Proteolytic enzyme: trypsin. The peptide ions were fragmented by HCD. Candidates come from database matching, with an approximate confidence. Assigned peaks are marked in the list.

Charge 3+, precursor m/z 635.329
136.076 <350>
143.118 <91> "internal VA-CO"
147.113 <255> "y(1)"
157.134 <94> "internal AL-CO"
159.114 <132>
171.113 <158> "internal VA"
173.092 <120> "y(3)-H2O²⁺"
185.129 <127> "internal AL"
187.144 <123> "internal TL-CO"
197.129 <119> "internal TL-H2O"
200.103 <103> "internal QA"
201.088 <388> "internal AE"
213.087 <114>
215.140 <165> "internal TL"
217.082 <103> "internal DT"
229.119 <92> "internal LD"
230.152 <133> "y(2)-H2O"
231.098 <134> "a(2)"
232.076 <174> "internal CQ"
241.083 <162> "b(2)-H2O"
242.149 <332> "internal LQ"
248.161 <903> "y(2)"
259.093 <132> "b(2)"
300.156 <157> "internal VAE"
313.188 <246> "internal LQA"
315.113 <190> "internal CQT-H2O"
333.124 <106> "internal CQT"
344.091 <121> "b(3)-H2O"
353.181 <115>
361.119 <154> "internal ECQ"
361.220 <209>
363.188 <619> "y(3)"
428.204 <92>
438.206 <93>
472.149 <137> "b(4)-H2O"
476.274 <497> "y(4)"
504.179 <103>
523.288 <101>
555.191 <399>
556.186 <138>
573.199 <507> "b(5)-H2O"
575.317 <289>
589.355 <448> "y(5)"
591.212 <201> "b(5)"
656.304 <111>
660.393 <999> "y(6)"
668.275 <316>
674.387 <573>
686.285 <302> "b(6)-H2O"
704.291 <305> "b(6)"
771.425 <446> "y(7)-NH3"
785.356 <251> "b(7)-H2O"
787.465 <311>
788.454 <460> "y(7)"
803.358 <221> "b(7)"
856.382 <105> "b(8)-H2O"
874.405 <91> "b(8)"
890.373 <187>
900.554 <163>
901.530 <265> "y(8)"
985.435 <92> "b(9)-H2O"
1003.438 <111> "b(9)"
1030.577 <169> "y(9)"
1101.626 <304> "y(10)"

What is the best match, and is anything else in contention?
{"EECQTLVAELQALLDTK": "very strong"}

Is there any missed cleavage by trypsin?
It has none.